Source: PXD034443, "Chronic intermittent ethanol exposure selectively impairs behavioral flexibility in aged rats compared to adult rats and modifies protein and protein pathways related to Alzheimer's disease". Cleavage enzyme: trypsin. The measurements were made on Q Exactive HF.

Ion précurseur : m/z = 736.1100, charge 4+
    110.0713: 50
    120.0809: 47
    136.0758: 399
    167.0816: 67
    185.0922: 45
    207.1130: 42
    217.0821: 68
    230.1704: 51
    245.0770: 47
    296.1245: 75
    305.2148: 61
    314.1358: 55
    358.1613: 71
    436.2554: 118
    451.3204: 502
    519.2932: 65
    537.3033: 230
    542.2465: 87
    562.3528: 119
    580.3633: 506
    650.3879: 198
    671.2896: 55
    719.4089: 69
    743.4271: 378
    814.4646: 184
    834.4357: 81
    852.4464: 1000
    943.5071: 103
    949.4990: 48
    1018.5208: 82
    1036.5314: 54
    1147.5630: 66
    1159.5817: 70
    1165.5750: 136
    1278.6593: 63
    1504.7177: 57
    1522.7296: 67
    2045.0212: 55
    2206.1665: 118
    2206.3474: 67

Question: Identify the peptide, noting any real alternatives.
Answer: [TMTpro]-MTLSDPSELDELM[Oxidation]SEEAYEK[TMTpro], 99%

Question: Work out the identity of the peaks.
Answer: 136.0758 = Imm-Y; 167.0816 = int(PS-H2O); 185.0922 = int(PS); 217.0821 = int(SE); 245.0770 = int(DE); 296.1245 = int(PSE-H2O); 305.2148 = cleaved tag; 314.1358 = int(PSE); 358.1613 = int(ELD); 436.2554 = b(1); 451.3204 = y(1); 519.2932 = b(2)-H2O; 537.3033 = b(2); 542.2465 = int(PSELD); 562.3528 = y(2)-H2O; 580.3633 = y(2); 650.3879 = b(3); 671.2896 = int(PSELDE); 719.4089 = b(4)-H2O; 743.4271 = y(3); 814.4646 = y(4); 834.4357 = b(5)-H2O; 852.4464 = b(5); 943.5071 = y(5); 949.4990 = b(6); 1018.5208 = b(7)-H2O; 1036.5314 = b(7); 1147.5630 = b(8)-H2O; 1159.5817 = y(7); 1165.5750 = b(8); 1278.6593 = b(9); 1504.7177 = b(11)-H2O; 1522.7296 = b(11)

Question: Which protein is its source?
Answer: Glycine cleavage system H protein, mitochondrial (Gcsh, Q5I0P2), residues 144 to 163; it is shared, with other genes numbering 2.

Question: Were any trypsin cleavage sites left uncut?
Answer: No, none.

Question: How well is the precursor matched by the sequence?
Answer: Error -0.3 ppm vs. calculated m/z 736.1102.

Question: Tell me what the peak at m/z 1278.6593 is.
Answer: m/z 1278.6593 is due to b(9), that is, the first 9 residues (MTLSDPSEL), charge 1+.